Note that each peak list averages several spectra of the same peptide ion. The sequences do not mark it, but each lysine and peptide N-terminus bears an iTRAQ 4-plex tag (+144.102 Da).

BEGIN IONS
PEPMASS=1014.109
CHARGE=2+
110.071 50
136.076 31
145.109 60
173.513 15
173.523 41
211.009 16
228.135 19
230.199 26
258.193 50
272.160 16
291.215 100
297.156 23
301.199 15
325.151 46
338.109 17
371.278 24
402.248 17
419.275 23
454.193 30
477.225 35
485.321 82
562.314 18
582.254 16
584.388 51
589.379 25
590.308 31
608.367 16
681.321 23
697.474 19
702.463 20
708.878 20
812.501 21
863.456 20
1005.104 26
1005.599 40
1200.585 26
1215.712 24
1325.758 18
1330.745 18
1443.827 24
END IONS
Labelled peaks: 145.109 -> intact tag | 228.135 -> internal IN | 230.199 -> a1+ | 258.193 -> b1+ | 291.215 -> y1+ | 371.278 -> b2+ | 402.248 -> y2-NH3+ | 419.275 -> y2+ | 485.321 -> b3+ | 584.388 -> b4+ | 589.379 -> y4+ | 608.367 -> y9++ | 697.474 -> b5+ | 702.463 -> y5+ | 812.501 -> b6+ | 1005.104 -> precursor-H2O++ | 1005.599 -> precursor-NH3++ | 1215.712 -> y9+ | 1325.758 -> b10+ | 1330.745 -> y10+ | 1443.827 -> y11+
Top hit: LINVIDELRDIGLQK 99%
Elemental formula: C85[13C]6H159N23[15N]2O26; Share of listed intensity explained: 59%; Cleavages seen: 10 of 14; Order taken from the database: E7-D10, G12-L13

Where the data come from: This sample is of Plasmodium falciparum origin. Frag. method: HCD.